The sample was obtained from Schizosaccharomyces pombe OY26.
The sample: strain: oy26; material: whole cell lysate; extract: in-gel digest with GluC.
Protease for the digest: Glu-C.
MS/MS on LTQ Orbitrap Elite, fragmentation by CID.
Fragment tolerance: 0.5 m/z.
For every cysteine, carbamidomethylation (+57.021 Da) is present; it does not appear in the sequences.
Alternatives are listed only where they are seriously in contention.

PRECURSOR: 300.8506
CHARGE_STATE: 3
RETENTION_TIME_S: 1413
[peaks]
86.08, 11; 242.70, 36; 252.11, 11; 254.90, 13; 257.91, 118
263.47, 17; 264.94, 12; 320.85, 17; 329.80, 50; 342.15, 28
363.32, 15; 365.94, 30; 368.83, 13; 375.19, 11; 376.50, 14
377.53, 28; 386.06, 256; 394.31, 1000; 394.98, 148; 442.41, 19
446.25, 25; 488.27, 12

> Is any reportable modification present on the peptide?
No reportable modification.

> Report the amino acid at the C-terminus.
Glutamate, symbol E.

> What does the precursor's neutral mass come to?
899.530 Da = 3 × (m/z − 1.00728).

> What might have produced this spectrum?
LGRKARAE
Probability: 0.99

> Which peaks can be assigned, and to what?
b6²⁺ at 342.15 | y6²⁺ at 365.94 | b7²⁺ at 377.53 | y7-NH3²⁺ at 386.06 | y7²⁺ at 394.31 | y4 at 446.25

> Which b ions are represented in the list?
b6 and b7.

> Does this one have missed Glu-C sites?
Zero missed sites.

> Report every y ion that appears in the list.
y4, y6 and y7.

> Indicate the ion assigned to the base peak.
The ion y7²⁺ gives the peak at m/z 394.31; it corresponds to the last 7 residues (GRKARAE), charge 2+.